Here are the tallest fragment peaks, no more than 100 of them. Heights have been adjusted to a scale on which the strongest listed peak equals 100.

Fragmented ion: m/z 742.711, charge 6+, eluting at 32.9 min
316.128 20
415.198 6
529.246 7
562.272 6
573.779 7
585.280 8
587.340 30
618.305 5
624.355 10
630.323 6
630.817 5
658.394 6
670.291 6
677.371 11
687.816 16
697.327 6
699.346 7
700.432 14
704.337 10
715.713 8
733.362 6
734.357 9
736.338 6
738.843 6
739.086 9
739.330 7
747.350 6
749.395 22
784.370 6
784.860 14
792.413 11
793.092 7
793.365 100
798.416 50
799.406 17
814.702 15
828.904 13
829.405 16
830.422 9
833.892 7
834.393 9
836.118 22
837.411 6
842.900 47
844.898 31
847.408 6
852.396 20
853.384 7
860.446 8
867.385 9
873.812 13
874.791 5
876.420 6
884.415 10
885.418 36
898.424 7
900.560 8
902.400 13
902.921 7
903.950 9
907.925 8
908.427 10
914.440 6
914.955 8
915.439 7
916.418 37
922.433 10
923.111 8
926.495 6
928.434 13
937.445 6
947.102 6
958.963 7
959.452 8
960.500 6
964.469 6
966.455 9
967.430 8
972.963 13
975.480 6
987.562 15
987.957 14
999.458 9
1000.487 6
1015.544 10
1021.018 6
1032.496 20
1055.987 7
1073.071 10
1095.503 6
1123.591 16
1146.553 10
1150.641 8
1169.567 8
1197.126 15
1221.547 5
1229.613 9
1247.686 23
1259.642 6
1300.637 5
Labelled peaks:
y5: 587.340
y6: 700.432
y9: 987.562
y10: 1150.641
y11: 1247.686
y11^2: 624.355
y19^2: 1015.544
y19^3: 677.371
y20^2: 1073.071
y20^3: 715.713
y21^2: 1123.591
y21^3: 749.395
y22^2: 1197.126
y22^3: 798.416
y23^3: 836.118
y24^3: 873.812
b6: 733.362
b12^2: 687.816
b13^2: 736.338
b14^2: 793.365
b14^3: 529.246
b15^2: 842.900
b15^3: 562.272
b16^2: 916.418
b17^2: 972.963
b14-H2O^2: 784.370
b14-NH3^2: 784.860
b15-H2O^2: 833.892
b15-NH3^2: 834.393
Possible identities: {"VFDEKNGDRPESPNVM(ox)IIFTDGGTHKSSKPYSTVLPTLEK selected as M+1": 0.90}
PTMs: oxidation on M16
Intensity explained: 46%
Bond coverage: 16 of 39
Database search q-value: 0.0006
Precursor neutral mass: 4450.222 Da (M+1 peak)
Residues the ladder does not order: V1-N6, G7-S12, G22-K29, S32-V34, P36-K40

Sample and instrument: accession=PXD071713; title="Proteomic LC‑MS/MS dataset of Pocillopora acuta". Taxonomy: Pocillopora acuta. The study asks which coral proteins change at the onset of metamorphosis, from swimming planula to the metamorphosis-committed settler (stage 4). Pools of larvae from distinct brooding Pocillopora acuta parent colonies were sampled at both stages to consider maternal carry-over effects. Recorded for this sample: material: whole larvae (pool of 10); time: planula larva. Enzyme: trypsin. The instrument was Q Exactive HF, and the fragmentation method was HCD.